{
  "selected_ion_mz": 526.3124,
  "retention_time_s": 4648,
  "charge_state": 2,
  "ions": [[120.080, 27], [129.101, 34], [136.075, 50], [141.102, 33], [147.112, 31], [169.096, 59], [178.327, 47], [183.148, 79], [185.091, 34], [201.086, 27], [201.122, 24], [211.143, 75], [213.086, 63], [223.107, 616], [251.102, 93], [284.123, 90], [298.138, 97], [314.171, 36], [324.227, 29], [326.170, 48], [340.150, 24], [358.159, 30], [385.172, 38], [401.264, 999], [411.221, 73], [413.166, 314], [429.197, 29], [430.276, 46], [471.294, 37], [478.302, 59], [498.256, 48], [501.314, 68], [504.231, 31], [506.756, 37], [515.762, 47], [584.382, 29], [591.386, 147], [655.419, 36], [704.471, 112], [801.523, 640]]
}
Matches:
1) SYPLIFLAK [high]
Mods: none; Chemical formula: C53H82N10O12; Monoisotopic mass: 1050.6114 Da; Share of listed intensity explained: 70%; Neutral mass: 1050.610 Da; Specificity: one end was not made by the enzyme; Residues the ladder does not order: S1-Y2, F6-A8
Peak labels:
| m/z | ion |
|---|---|
| 401.264 | y7++ |
| 801.523 | y7 |
| 223.107 | a2 |
| 591.386 | y5 |
| 704.471 | y6 |
| 251.102 | b2 |
| 183.148 | int. PL-CO |
| 211.143 | int. PL |
| 478.302 | y4 |
| 136.075 | immonium Y |
| 471.294 | int. PLIF |
| 655.419 | int. PLIFLA |
| 129.101 | y1-H2O |
| 147.112 | y1 |
| 324.227 | int. PLI |
| 584.382 | int. PLIFL |
| 120.080 | immonium F |
| 201.122 | y2-NH3 |

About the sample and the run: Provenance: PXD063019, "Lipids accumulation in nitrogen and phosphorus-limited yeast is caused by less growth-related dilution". The study's record names Yarrowia lipolytica and Rhodotorula toruloides. Recorded for this sample: strain: IFO0880; material: cells; method: label-free data-dependent acquisition, Orbitrap Fusion Lumos. Proteolysis was carried out with trypsin. Ions fragmented via HCD.